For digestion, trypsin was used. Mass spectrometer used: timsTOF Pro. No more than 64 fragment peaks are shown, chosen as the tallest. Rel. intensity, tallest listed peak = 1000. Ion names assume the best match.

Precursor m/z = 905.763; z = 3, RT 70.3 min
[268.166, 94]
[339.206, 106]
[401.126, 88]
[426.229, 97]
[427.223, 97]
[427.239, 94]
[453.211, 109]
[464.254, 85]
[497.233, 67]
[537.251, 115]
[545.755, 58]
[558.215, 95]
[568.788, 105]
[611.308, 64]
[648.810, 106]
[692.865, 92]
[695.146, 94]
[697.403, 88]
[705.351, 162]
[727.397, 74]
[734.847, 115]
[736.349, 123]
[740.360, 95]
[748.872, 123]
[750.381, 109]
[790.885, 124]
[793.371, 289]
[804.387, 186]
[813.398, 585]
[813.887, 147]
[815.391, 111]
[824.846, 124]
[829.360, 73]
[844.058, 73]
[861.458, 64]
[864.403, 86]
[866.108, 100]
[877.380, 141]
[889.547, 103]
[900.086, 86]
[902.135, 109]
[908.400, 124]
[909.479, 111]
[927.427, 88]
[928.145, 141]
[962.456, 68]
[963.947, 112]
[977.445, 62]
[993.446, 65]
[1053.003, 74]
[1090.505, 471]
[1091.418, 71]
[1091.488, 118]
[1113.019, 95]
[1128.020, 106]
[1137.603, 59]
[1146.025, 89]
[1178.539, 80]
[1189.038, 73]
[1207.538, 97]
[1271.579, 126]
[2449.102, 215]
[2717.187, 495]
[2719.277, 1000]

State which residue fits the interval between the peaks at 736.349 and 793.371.
The step is 57.022; glycine (G) has residue mass 57.021 and matches it.

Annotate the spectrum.
y7 (736.35), y8 (793.37), y9 (864.40), y10 (993.45), y10 2+ (497.23), y11 (1090.51), y11 2+ (545.76), y20 2+ (1053.00), y23 2+ (1189.04), b3 (268.17), b4 (339.21), b5 (426.23), b7 (611.31), b9 (861.46), b12 2+ (568.79), b13 2+ (648.81), b14 2+ (705.35), b15 2+ (748.87), b16 2+ (813.40), b22 2+ (1091.49), y11-NH3 2+ (537.25), b15-NH3 2+ (740.36), b16-H2O 2+ (804.39), p-NH3 3+ (900.09)

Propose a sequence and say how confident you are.
PGLASGQIHGAFC[Carbamidomethyl]LSEPEAGSDATSQK
Match confidence: 0.99

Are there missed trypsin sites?
No site was missed.

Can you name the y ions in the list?
y7, y8, y9, y10, y11, y20 and y23.

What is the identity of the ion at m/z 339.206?
The signal at m/z 339.206 corresponds to b4, namely the first 4 residues (PGLA), charge 1+.

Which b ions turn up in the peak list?
b3, b4, b5, b7, b9, b12, b13, b14, b15, b16 and b22.